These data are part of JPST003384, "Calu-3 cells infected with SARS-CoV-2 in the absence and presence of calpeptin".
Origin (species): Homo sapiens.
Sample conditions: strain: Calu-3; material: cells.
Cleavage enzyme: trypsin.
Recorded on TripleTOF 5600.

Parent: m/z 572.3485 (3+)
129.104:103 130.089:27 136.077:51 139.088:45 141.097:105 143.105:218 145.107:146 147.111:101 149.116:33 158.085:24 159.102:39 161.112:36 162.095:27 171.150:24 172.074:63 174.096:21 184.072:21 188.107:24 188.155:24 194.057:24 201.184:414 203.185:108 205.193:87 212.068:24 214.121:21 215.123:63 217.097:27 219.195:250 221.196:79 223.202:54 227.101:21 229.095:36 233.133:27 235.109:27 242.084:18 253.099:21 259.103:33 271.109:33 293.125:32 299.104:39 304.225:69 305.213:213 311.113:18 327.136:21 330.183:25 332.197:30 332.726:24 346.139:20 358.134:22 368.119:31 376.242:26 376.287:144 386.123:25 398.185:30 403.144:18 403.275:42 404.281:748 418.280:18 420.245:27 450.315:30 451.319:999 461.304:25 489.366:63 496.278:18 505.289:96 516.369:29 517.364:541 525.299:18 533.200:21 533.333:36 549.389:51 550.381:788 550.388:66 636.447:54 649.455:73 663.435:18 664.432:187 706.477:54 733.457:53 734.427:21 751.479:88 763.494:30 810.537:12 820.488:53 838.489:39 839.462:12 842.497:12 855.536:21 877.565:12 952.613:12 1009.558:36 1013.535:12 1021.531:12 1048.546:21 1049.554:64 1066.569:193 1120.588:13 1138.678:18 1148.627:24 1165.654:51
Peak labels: y(1) (451.319) | y(2) (550.388) | y(3) (649.455) | y(4) (706.477) | y(5) (763.494) | b(1) (404.281) | b(2) (517.364) | b(3) (664.432) | b(5) (838.489) | b(7) (1009.558) | b(8) (1066.569) | b(9) (1165.654) | b(4)-H2O (733.457) | b(5)-H2O (820.488) | b(8)-NH3 (1049.554) | b(9)-NH3 (1148.627) | a(1) (376.287) | a(2) (489.366) | a(3) (636.447) | internal FS-H2O (217.097) | internal NGG (229.095) | internal FS (235.109) | internal SNG (259.103) | cleaved tag (305.213)
Candidates:
1. (itraq8)-VLFSSNGGVVK(itraq8) | 0.99
Modifications: an iTRAQ 8-plex tag on the N-terminus and an iTRAQ 8-plex tag on K11; Molecular formula: C64[13C]14H131N19[15N]2O21; Share of listed intensity explained: 47%; Bond coverage: 9 of 10; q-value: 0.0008; Species: Homo sapiens; Order taken from the database: none